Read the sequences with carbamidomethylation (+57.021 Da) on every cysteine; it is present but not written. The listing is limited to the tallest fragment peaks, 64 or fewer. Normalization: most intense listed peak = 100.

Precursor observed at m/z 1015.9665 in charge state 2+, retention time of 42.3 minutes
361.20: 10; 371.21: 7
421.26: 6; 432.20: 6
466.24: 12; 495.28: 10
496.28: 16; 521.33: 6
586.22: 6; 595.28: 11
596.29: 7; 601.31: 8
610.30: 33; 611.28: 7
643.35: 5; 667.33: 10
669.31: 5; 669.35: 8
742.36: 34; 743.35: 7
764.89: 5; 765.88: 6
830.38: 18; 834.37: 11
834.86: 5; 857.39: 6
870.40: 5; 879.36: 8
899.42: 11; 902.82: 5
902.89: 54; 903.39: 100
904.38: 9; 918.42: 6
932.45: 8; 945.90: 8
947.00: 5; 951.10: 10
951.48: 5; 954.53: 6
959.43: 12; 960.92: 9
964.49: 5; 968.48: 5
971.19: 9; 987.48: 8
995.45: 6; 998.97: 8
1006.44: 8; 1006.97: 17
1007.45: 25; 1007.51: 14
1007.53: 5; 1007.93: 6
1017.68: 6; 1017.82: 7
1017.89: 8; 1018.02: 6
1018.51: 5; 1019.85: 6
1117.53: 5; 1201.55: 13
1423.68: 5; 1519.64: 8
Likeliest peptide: IIHMDGYSKEDFEQYR
Confidence: confident, 99%
Theoretical neutral mass: 2029.9204 Da; Precursor mass error: -0.9 ppm; Neutral mass: 2029.918 Da; Residues whose order the peaks leave open: S8-E10, Q14-R16
Peak assignments: 466.24 (y(3)), 595.28 (y(4)), 742.36 (y(5)), 857.39 (y(6)), 1201.55 (y(9)), 834.37 (y(13)++), 902.89 (y(14)++), 959.43 (y(15)++), 495.28 (b(4)), 610.30 (b(5)), 667.33 (b(6)), 830.38 (b(7)), 1519.64 (y(12)-NH3), 899.42 (b(8)-H2O), 1006.97 (precursor-H2O++), 1007.45 (precursor-NH3++), 903.39 (y(14)++ isotope)

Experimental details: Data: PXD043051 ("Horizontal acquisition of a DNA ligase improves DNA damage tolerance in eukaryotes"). Sample organism: Adineta vaga. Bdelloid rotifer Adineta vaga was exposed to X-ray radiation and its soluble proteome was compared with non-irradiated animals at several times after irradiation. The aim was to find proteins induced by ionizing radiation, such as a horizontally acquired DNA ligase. Proteins were digested with trypsin. The peptides were measured on timsTOF Pro.